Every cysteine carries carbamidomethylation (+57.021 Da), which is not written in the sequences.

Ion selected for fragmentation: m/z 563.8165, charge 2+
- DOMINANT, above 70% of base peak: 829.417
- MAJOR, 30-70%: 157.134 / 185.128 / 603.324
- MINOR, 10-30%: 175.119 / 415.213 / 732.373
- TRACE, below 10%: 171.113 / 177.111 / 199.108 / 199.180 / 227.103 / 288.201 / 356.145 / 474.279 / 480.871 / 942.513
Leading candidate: ALIPEEWLR
ID confidence: very high
Modifications: none
Matched intensity: 94%
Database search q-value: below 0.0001
Neutral mass: 1125.618 Da
Residues whose order the peaks leave open: A1-L2
Peak assignments: 157.13 -> a2; 175.12 -> y1; 185.13 -> b2; 199.11 -> int(PE-CO); 227.10 -> int(PE); 288.20 -> y2; 356.15 -> int(PEE); 415.21 -> y6++; 474.28 -> y3; 603.32 -> y4; 732.37 -> y5; 829.42 -> y6; 942.51 -> y7

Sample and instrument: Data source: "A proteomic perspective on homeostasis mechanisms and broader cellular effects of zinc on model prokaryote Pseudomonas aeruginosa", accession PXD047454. The sample is from Pseudomonas aeruginosa PAO1. Sample conditions: material: cells; medium: M9 minimal medium; time: 16 h (mid-log phase). Digestion was done with trypsin. What were the spectra measured on? Q Exactive.